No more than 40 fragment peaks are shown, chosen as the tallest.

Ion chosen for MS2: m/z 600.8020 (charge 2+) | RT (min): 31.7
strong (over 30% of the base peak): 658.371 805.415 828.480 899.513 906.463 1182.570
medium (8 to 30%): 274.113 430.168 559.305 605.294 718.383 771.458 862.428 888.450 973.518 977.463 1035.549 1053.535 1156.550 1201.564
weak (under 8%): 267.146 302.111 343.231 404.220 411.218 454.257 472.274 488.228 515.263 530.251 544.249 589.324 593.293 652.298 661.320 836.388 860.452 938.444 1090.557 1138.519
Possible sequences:
  DWAGLVSEPVK (prob. 0.90)
Mods: none | Molecular formula: C55H85N13O17 | Calculated monoisotopic mass: 1199.6186 Da | Bond coverage: 7 of 10 | Species: Periconia digitata | Precursor neutral mass: 1199.589 Da
Peak assignments:
- 274.113: a2+
- 302.111: b2+
- 343.231: y3+
- 430.168: b4+
- 454.257: y4-H2O+
- 472.274: y4+
- 559.305: y5+
- 658.371: y6+
- 771.458: y7+
- 828.480: y8+
- 899.513: y9+

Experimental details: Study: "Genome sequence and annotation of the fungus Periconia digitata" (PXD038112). Organism of origin: Periconia digitata. Recorded for this sample: strain: Y3 (CNCM I-4278); material: mycelium. Digestion of the proteins employed trypsin. The spectra were recorded on timsTOF Pro.